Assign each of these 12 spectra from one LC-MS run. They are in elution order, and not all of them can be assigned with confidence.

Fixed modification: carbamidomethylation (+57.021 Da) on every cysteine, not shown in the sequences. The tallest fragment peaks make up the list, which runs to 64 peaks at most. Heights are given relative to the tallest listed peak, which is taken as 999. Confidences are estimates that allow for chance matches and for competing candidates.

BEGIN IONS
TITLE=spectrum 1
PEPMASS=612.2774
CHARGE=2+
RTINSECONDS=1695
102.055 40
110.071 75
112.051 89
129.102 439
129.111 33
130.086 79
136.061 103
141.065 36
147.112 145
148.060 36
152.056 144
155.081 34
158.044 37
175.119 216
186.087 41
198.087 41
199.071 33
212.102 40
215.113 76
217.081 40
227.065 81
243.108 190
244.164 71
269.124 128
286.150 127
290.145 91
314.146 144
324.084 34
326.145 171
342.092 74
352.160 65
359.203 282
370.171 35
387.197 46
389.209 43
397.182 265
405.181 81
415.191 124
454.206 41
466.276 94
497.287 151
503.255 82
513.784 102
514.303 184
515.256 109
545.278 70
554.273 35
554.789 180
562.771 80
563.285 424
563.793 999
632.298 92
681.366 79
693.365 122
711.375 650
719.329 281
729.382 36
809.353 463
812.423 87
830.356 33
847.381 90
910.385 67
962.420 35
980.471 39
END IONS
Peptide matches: {"AGGGATPVSS(ph)PSR": "75%", "AGGGATPVS(ph)SPSR": "20%"}
These differ only in where the modification sits.
Interpreted peaks (best match): 129.111 [immonium R], 175.119 [y1], 186.087 [b3], 215.113 [a4], 243.108 [b4], 286.150 [a5], 314.146 [b5], 359.203 [y3], 387.197 [a6], 397.182 [b6-H2O], 405.181 [y7 2+], 415.191 [b6], 515.256 [y5-H3PO4], 563.285 [p-H3PO4 2+], 711.375 [y7-H3PO4], 809.353 [y7], 812.423 [y8-H3PO4]

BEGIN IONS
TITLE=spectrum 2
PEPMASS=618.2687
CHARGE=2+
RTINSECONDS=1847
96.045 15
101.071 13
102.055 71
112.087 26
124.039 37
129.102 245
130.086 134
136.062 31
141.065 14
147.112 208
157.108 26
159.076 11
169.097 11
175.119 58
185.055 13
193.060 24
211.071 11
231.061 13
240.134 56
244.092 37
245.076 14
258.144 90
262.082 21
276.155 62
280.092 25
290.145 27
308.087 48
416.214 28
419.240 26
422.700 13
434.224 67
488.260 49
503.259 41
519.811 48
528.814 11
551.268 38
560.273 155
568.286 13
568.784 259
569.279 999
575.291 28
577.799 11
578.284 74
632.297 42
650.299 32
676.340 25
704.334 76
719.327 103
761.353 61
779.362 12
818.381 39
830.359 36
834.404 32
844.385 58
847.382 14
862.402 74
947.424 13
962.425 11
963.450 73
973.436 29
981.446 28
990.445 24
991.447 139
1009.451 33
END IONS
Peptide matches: {"RYVS(ph)SEGTEK": "90%", "RYVSS(ph)EGTEK": "5%"}
These differ only in where the modification sits.
PTMs: phosphorylation on S4; Formula: C48H79N14O22P; Calculated mass: 1234.5231 Da; Matched intensity: 63%; Backbone bonds with an ion: 5 of 9
Interpreted peaks (best match): 102.055 [immonium E], 112.087 [immonium R-NH3], 129.102 [y1-H2O], 130.086 [y1-NH3], 141.065 [int. GT-H2O], 147.112 [y1], 159.076 [int. GT], 258.144 [y2-H2O], 276.155 [y2], 416.214 [y4-H2O], 419.240 [b3], 434.224 [y4], 488.260 [b4-H3PO4], 569.279 [p-H3PO4 2+], 575.291 [b5-H3PO4], 650.299 [y6], 704.334 [b6-H3PO4], 719.327 [y7-H3PO4], 761.353 [b7-H3PO4], 818.381 [y8-H3PO4], 862.402 [b8-H3PO4], 981.446 [y9-H3PO4], 991.447 [b9-H3PO4]

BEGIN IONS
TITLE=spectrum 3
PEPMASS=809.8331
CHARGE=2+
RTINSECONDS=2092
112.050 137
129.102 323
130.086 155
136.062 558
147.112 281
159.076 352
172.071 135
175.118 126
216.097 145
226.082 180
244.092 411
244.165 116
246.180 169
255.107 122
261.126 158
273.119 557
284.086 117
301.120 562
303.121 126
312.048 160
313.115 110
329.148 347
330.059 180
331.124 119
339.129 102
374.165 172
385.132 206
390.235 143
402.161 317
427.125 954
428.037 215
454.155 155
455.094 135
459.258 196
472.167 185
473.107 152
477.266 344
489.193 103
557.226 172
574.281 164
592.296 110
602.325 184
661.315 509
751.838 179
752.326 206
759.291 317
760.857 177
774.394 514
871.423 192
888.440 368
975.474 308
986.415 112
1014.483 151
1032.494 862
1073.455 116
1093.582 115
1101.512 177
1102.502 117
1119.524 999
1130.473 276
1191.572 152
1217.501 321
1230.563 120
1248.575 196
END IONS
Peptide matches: {"TGNESGSNLS(ph)DSGSVK": "70%", "TGNESGSNLSDS(ph)GSVK": "30%"}
These differ only in where the modification sits.
Interpreted peaks (best match): 129.102 [y1-H2O], 130.086 [y1-NH3], 147.112 [y1], 159.076 [b2], 172.071 [int. GN], 216.097 [int. NE-CO], 226.082 [int. NE-H2O], 244.092 [int. NE], 246.180 [y2], 255.107 [b3-H2O], 273.119 [b3], 313.115 [int. NES-H2O], 331.124 [int. NES], 374.165 [a4], 385.132 [b4-NH3], 390.235 [y4], 402.161 [b4], 459.258 [y5-H2O], 472.167 [b5-NH3], 477.266 [y5], 489.193 [b5], 557.226 [y11-NH3 2+], 574.281 [y6-H2O], 592.296 [y6], 661.315 [y7-H3PO4], 759.291 [y7], 774.394 [y8-H3PO4], 888.440 [y9-H3PO4], 975.474 [y10-H3PO4], 986.415 [y9], 1032.494 [y11-H3PO4], 1073.455 [y10], 1119.524 [y12-H3PO4], 1130.473 [y11], 1217.501 [y12], 1248.575 [y13-H3PO4]

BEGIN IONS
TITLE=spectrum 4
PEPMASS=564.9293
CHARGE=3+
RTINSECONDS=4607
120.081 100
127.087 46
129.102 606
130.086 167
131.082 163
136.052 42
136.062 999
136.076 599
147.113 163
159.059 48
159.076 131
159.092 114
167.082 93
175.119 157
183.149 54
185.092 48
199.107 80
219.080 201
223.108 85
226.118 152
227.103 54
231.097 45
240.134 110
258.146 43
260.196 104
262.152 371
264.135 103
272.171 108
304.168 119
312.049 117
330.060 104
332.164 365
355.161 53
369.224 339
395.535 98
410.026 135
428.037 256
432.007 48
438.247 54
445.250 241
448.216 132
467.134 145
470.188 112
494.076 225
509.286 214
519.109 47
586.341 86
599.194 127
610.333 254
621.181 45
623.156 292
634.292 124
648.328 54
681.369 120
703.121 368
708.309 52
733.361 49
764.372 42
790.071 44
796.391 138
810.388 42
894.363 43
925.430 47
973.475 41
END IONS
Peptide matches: {"M(ox)ALLPQEDATAS(ph)PPR": "99%"}
PTMs: oxidation on M1 and phosphorylation on S12; Formula: C68H114N19O27PS; Calculated mass: 1691.7590 Da; Matched intensity: 27%; Backbone bonds with an ion: 8 of 14
Interpreted peaks: 175.119 [y1], 219.080 [b2], 272.171 [y2], 304.168 [a3], 332.164 [b3], 355.161 [int. PQE], 369.224 [y3], 438.247 [y4-H3PO4], 445.250 [b4], 470.188 [int. PQED], 509.286 [y5-H3PO4], 610.333 [y6-H3PO4], 681.369 [y7-H3PO4], 708.309 [y6], 796.391 [y8-H3PO4], 894.363 [y8], 925.430 [y9-H3PO4]

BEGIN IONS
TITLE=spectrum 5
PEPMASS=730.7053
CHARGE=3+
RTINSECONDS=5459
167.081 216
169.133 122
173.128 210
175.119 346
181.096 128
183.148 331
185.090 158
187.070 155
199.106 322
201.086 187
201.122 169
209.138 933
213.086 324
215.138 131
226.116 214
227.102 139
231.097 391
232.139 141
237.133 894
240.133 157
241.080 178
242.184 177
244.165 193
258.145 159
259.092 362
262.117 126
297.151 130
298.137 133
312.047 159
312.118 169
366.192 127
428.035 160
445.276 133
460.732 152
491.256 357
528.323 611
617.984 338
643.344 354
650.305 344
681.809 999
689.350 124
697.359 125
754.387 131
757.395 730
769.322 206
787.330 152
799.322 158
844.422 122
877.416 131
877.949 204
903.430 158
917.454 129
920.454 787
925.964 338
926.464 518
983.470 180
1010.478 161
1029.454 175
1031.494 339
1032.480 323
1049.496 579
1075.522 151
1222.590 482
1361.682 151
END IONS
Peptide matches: {"KLPPNLS(ph)PTIEYNDGRPAK": "75%", "KLPPNLSPT(ph)IEYNDGRPAK": "15%"}
These differ only in where the modification sits.
Interpreted peaks (best match): 201.122 [y2-NH3], 242.184 [b2], 460.732 [y8 2+], 528.323 [y5], 643.344 [y6], 650.305 [y17 3+], 757.395 [y7], 903.430 [y8-NH3], 920.454 [y8], 925.964 [y17-H3PO4 2+], 926.464 [y17-H3PO4 2+ iso1], 1031.494 [y18 2+], 1032.480 [y9-NH3], 1049.496 [y9]

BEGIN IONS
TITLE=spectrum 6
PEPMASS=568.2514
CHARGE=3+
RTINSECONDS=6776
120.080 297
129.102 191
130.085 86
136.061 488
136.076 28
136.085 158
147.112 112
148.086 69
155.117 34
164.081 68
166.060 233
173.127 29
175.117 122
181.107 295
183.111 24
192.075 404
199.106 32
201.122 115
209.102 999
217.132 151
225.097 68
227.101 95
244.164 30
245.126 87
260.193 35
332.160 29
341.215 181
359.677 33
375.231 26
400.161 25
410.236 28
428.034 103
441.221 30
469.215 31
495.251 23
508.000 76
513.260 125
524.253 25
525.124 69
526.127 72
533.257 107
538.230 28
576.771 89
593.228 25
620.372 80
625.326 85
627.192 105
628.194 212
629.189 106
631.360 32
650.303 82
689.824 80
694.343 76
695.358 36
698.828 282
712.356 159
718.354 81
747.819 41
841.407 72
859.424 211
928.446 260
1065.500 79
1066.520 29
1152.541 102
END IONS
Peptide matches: {"AHPFSHS(ph)FSSYSIR": "95%"}
PTMs: phosphorylation on S7; Formula: C74H104N21O24P; Calculated mass: 1701.7301 Da; Matched intensity: 52%; Backbone bonds with an ion: 6 of 13
Interpreted peaks: 120.080 [immonium F], 136.076 [immonium Y], 173.127 [int. SI-CO], 175.117 [y1], 181.107 [a2], 183.111 [int. SI-H2O], 201.122 [int. SI], 209.102 [b2], 217.132 [int. PF-CO], 225.097 [int. SH], 245.126 [int. PF], 332.160 [int. PFS], 375.231 [y3], 469.215 [int. HPFS], 533.257 [y9-H3PO4 2+], 576.771 [y10-H3PO4 2+], 625.326 [y5], 650.303 [y11-H3PO4 2+], 694.343 [y6-H2O], 698.828 [y12-H3PO4 2+], 712.356 [y6], 747.819 [y12 2+], 841.407 [y7-H2O], 859.424 [y7], 928.446 [y8-H3PO4], 1065.500 [y9-H3PO4], 1152.541 [y10-H3PO4]

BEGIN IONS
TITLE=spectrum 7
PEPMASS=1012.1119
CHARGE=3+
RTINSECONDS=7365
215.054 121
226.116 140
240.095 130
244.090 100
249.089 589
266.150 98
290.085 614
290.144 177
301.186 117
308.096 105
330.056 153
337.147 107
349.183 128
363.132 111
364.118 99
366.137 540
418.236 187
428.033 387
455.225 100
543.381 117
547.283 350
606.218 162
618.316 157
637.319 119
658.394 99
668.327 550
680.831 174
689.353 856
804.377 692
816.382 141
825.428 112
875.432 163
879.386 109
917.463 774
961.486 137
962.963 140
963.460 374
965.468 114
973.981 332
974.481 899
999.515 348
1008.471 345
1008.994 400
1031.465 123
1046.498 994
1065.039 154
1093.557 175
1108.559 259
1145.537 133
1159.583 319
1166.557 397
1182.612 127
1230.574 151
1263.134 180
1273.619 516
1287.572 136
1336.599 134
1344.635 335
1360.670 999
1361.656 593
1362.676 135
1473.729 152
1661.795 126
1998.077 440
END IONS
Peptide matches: {"M(ox)TNNEDSLS(ph)PTSSTLSNLELDAAEKDR": "90%", "M(ox)TNNEDS(ph)LSPTSSTLSNLELDAAEKDR": "5%"}
These differ only in where the modification sits.
PTMs: oxidation on M1 and phosphorylation on S9; Formula: C118H197N34O55PS; Calculated mass: 3033.3122 Da; Matched intensity: 51%; Backbone bonds with an ion: 17 of 26
Interpreted peaks (best match): 244.090 [int. NE], 249.089 [b2], 290.144 [y2], 363.132 [b3], 418.236 [y3], 547.283 [y4], 606.218 [b5], 618.316 [y5], 637.319 [y11 2+], 680.831 [y12 2+], 689.353 [y6], 804.377 [y7], 917.463 [y8], 965.468 [y18-NH3 2+], 973.981 [y18 2+], 1008.471 [y19-H3PO4 2+], 1046.498 [y9], 1065.039 [y20-H3PO4 2+], 1108.559 [y21-H3PO4 2+], 1159.583 [y10], 1230.574 [y23-H3PO4 2+], 1273.619 [y11], 1336.599 [y24 2+], 1344.635 [y25-H3PO4 2+], 1360.670 [y12], 1473.729 [y13], 1661.795 [y15]

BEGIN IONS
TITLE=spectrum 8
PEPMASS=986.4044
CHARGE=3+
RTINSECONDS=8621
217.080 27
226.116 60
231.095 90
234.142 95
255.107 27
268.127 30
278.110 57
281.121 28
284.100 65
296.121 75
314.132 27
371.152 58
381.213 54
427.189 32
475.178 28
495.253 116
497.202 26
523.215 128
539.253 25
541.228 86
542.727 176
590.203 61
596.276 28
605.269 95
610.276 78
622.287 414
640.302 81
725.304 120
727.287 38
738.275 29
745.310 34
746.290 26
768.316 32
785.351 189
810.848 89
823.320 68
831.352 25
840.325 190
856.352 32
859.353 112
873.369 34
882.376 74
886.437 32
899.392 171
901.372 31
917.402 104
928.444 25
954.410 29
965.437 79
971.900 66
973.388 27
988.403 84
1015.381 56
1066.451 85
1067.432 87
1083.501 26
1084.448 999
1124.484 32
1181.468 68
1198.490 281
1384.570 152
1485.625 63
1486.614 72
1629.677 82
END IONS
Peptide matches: {"TS(ph)QQNVYNPSEGSTWNPFDDDNFSK": "65%", "T(ph)SQQNVYNPSEGSTWNPFDDDNFSK": "35%"}
These differ only in where the modification sits.
Interpreted peaks (best match): 217.080 [int. SE], 234.142 [y2], 278.110 [int. YN], 296.121 [int. PSE-H2O], 314.132 [int. PSE], 371.152 [int. PSEG], 381.213 [y3], 427.189 [b4-H3PO4], 475.178 [int. PFDD], 495.253 [y4], 541.228 [b5-H3PO4], 542.727 [y9 2+], 590.203 [int. PFDDD], 610.276 [y5], 640.302 [b6-H3PO4], 725.304 [y6], 738.275 [b6], 840.325 [y7], 917.402 [b8-H3PO4], 971.900 [y17 2+], 1015.381 [b8], 1067.432 [y9-NH3], 1084.448 [y9], 1198.490 [y10], 1384.570 [y11], 1485.625 [y12], 1629.677 [y14]

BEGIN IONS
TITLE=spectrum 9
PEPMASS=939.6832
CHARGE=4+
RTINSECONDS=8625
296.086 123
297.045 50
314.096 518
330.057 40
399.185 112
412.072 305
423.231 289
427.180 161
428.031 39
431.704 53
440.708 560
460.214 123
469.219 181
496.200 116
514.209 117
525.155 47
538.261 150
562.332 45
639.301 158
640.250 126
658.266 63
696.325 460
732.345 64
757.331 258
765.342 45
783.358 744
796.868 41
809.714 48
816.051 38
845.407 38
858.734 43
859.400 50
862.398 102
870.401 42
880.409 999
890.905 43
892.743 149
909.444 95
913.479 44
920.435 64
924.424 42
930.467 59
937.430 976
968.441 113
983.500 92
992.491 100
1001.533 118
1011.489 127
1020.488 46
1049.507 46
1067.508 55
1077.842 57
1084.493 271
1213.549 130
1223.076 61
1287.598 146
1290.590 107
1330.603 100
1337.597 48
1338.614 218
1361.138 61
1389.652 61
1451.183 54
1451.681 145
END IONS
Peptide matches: {"S(ph)EDLSSGVPKPPAASILHSHSYSDEFGPSGTDFTR": "90%"}
PTMs: phosphorylation on S1; Formula: C160H240N43O60P; Calculated mass: 3754.6788 Da; Matched intensity: 78%; Backbone bonds with an ion: 14 of 34
Interpreted peaks: 297.045 [b2], 314.096 [b3-H3PO4], 412.072 [b3], 423.231 [y3], 427.180 [b4-H3PO4], 431.704 [y8-H2O 2+], 440.708 [y8 2+], 460.214 [y9-H2O 2+], 469.219 [y9 2+], 514.209 [b5-H3PO4], 525.155 [b4], 538.261 [y4], 562.332 [int. PKPPAA], 639.301 [y5], 658.266 [b7-H3PO4], 696.325 [y6], 757.331 [b8-H3PO4], 765.342 [y7-H2O], 783.358 [y7], 862.398 [y8-H2O], 880.409 [y8], 892.743 [y25 3+], 937.430 [y9], 1077.842 [y31 3+], 1084.493 [y10], 1213.549 [y11], 1223.076 [b24-H3PO4 2+], 1287.598 [b25-H3PO4 2+], 1338.614 [y25 2+], 1361.138 [b26-H3PO4 2+], 1389.652 [b27-H3PO4 2+], 1451.183 [y27 2+], 1451.681 [y27 2+ iso1]

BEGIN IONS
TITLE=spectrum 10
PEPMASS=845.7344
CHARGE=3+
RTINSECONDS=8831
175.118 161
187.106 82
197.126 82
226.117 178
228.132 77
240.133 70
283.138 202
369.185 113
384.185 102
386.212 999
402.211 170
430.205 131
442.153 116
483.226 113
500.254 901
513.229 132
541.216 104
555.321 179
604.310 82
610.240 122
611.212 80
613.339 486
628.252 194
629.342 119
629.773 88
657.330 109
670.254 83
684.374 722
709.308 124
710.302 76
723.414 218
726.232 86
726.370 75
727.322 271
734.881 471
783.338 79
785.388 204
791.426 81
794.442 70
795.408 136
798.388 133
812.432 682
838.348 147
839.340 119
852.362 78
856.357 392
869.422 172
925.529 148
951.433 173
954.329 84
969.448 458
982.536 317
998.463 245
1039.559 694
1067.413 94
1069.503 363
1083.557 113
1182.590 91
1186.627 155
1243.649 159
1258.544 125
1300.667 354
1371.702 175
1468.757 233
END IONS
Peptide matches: {"SVS(ph)QEDVELPAGGFGGLQALNPNR": "85%", "S(ph)VSQEDVELPAGGFGGLQALNPNR": "10%"}
These differ only in where the modification sits.
PTMs: phosphorylation on S3; Formula: C105H168N31O40P; Calculated mass: 2534.1802 Da; Matched intensity: 69%; Backbone bonds with an ion: 16 of 23
Interpreted peaks (best match): 175.118 [y1], 187.106 [b2], 226.117 [int. PAG], 228.132 [int. LN], 283.138 [int. PAGG], 369.185 [y3-NH3], 384.185 [b4-H3PO4], 386.212 [y3], 430.205 [int. PAGGF], 483.226 [y4-NH3], 500.254 [y4], 513.229 [b5-H3PO4], 613.339 [y5], 628.252 [b6-H3PO4], 684.374 [y6], 726.232 [b6], 726.370 [y15-NH3 2+], 727.322 [b7-H3PO4], 734.881 [y15 2+], 791.426 [y16 2+], 795.408 [y7-NH3], 812.432 [y7], 856.357 [b8-H3PO4], 969.448 [b9-H3PO4], 982.536 [y9], 1039.559 [y10], 1067.413 [b9], 1186.627 [y11], 1243.649 [y12], 1300.667 [y13], 1371.702 [y14], 1468.757 [y15]

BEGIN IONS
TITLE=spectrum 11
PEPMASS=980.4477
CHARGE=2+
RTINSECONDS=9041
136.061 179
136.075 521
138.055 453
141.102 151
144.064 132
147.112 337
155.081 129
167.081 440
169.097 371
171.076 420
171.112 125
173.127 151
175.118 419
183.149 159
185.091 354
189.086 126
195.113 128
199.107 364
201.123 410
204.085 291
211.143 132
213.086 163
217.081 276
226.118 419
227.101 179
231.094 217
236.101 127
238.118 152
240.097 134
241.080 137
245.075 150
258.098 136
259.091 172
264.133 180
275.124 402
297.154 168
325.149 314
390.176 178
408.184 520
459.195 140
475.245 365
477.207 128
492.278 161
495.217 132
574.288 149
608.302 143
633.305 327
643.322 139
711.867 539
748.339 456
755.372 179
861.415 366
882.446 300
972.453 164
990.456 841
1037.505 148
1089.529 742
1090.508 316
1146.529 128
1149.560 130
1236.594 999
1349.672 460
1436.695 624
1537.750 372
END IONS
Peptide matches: {"SS(ph)PATSLFVELDEEEVK": "75%", "S(ph)SPATSLFVELDEEEVK": "20%"}
These differ only in where the modification sits.
Interpreted peaks (best match): 147.112 [y1], 325.149 [b4-H3PO4], 633.305 [y5], 748.339 [y6], 861.415 [y7], 972.453 [y8-H2O], 990.456 [y8], 1089.529 [y9], 1236.594 [y10], 1349.672 [y11], 1436.695 [y12], 1537.750 [y13]

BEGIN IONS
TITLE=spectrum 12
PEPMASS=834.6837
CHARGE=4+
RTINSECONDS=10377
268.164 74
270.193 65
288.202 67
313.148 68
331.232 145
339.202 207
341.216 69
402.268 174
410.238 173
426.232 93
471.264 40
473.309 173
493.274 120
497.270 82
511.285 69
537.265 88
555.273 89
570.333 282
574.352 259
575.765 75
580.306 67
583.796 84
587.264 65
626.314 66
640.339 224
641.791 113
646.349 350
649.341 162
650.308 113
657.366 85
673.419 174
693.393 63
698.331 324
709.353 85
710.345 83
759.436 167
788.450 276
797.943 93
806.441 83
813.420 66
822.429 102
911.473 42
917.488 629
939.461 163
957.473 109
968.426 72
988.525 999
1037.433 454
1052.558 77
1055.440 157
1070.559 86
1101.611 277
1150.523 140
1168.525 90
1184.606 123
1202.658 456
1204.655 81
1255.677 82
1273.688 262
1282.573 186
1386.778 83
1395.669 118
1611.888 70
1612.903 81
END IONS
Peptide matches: {"RLSNVSS(ph)SGSINLLESPQLATLAEDVTAALAK": "55%", "RLSNVSSS(ph)GSINLLESPQLATLAEDVTAALAK": "40%"}
These differ only in where the modification sits.
Interpreted peaks (best match): 270.193 [b2], 313.148 [int. SPQ], 331.232 [y3], 339.202 [int. PQL], 341.216 [int. INL], 402.268 [y4], 410.238 [int. PQLA], 426.232 [int. SPQL], 471.264 [b4], 473.309 [y5], 511.285 [int. PQLAT], 570.333 [b5], 574.352 [y6], 575.765 [b11-H2O 2+], 640.339 [b6-NH3], 641.791 [b12 2+], 649.341 [b13-H3PO4 2+], 657.366 [b6], 673.419 [y7], 698.331 [b13 2+], 788.450 [y8], 797.943 [y16-NH3 2+], 806.441 [y16 2+], 813.420 [b8-H3PO4], 917.488 [y9], 957.473 [b10-H3PO4], 968.426 [b9], 988.525 [y10], 1037.433 [b10-H2O], 1055.440 [b10], 1070.559 [b11-H3PO4], 1101.611 [y11], 1150.523 [b11-H2O], 1168.525 [b11], 1184.606 [b12-H3PO4], 1202.658 [y12], 1204.655 [y24-NH3 2+], 1255.677 [y13-H2O], 1273.688 [y13], 1282.573 [b12], 1386.778 [y14], 1395.669 [b13], 1611.888 [y16], 1612.903 [y16 iso1]

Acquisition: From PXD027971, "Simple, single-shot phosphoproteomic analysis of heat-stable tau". Species listed for the study: Macaca mulatta and Rattus norvegicus. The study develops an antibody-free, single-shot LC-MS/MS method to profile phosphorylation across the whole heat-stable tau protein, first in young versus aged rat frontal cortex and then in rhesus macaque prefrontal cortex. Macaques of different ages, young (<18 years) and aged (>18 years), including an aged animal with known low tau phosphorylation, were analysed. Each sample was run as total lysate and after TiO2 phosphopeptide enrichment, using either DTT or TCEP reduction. Sample details: material: dorsolateral prefrontal cortex; time: 25.3 years of age; age group: aged; extract: heat-stable fraction, TiO2 phosphopeptide enrichment. Protease: trypsin. Run on Q Exactive.